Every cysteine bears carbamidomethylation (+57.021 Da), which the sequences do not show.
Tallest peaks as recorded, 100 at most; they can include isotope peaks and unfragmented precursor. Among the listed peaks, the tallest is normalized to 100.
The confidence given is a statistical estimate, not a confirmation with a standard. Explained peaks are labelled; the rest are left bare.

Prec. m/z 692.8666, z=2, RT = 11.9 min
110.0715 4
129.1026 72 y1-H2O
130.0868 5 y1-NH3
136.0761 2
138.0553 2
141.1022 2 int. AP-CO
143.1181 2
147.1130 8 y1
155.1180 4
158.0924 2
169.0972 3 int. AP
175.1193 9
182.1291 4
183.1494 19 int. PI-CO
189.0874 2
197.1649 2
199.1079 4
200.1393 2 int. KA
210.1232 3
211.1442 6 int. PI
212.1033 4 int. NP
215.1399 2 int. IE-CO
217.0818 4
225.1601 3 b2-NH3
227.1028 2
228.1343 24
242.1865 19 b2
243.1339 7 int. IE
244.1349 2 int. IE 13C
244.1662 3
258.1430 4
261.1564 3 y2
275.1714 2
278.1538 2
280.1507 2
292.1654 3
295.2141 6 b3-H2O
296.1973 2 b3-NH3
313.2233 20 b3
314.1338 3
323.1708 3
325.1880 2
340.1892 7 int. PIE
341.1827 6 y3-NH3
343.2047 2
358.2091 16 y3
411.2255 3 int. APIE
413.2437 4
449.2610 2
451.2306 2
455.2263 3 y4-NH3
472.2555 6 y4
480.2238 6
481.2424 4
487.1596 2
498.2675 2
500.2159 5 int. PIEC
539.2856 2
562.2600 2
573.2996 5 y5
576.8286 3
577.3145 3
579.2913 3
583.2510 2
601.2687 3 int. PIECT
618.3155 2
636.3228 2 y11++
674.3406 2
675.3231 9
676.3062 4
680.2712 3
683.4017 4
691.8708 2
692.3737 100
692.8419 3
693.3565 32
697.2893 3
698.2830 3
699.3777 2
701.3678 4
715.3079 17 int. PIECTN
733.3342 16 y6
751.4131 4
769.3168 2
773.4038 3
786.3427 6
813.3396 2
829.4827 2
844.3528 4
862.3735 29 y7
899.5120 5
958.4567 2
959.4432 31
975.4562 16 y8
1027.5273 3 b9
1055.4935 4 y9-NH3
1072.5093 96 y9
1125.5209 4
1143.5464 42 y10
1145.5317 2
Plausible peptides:
1. LKAPIECTNPNK [99%]
Modifications: only the fixed ones; Chemical formula: C59H101N17O19S; Calculated mass: 1383.7180 Da; Precursor mass error: +0.4 ppm; Matched intensity: 55%; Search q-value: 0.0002; Order taken from the database: none

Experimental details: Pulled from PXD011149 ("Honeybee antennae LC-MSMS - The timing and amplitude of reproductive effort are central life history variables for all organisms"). The sample material stems from Apis mellifera. Enzyme used for proteolysis: trypsin. For these measurements the instrument was Q Exactive.